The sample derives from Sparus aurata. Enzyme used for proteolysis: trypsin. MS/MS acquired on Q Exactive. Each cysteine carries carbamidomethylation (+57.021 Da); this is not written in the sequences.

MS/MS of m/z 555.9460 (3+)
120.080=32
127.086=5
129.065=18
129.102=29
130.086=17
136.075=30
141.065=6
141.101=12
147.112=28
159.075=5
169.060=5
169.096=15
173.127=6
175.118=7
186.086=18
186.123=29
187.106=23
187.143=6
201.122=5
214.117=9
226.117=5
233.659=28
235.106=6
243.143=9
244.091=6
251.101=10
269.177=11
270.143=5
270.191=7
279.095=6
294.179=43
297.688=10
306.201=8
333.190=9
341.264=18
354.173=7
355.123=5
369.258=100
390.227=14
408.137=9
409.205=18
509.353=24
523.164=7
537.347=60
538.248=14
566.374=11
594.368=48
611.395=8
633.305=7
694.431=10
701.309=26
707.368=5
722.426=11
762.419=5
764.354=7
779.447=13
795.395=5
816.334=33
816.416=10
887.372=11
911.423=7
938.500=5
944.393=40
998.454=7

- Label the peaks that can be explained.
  [(120.080, "imm F"), (127.086, "b2-NH3²⁺"), (129.065, "int AG"), (129.102, "y1-H2O"), (130.086, "y1-NH3"), (136.075, "imm Y"), (141.101, "int PA-CO"), (147.112, "y1"), (169.096, "int PA"), (186.086, "int GQ"), (226.117, "int PAG"), (233.659, "b4²⁺"), (244.091, "int GAD"), (251.101, "int DY-CO"), (269.177, "b5²⁺"), (270.191, "b2"), (279.095, "int DY"), (294.179, "y2"), (297.688, "b6²⁺"), (341.264, "a3"), (354.173, "int PAGQ"), (369.258, "b3"), (390.227, "b8²⁺"), (408.137, "int DYE"), (409.205, "y3"), (509.353, "a5"), (523.164, "int DYED"), (537.347, "b5"), (538.248, "y4"), (566.374, "a6"), (594.368, "b6"), (694.431, "a7"), (701.309, "y5"), (722.426, "b7"), (762.419, "b8-NH3"), (779.447, "b8"), (816.334, "y6"), (887.372, "y7"), (944.393, "y8")]

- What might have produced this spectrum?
  RIVPAGQGADYEDFK (firm, 99%)